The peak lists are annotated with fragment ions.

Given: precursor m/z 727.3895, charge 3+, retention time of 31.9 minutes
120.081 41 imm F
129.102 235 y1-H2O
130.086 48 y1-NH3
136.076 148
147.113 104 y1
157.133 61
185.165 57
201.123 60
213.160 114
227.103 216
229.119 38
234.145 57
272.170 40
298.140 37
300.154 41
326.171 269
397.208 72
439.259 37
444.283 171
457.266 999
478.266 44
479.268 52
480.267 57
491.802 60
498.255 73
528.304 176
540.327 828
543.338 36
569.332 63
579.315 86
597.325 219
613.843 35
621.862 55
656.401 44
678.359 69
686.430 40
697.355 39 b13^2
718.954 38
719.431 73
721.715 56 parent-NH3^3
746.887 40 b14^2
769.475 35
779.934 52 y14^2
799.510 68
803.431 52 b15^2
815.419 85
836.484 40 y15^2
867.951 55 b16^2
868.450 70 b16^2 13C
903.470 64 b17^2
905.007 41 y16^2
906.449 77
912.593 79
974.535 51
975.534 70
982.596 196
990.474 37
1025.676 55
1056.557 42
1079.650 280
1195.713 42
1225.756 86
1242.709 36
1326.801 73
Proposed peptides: {"GGQEHLGRPVFNTVLEAVEK": 0.90}
Modified residues: none | Molecular formula: C96H154N28O30 | Theoretical neutral mass: 2179.1386 Da | Precursor mass error: +3.7 ppm | Precursor neutral mass: 2179.147 Da | Order taken from the database: G1-E4, G7-T13, V18-E19

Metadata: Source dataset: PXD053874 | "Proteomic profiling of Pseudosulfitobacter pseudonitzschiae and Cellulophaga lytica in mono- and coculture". The study's record names Cellulophaga lytica and Pseudosulfitobacter pseudonitzschiae. Experimental condition: material: cells from agar colonies; medium: RMAR agar (1.2% agar). Protein digestion was performed with trypsin. Instrument = Orbitrap Exploris 480; fragmentation = HCD.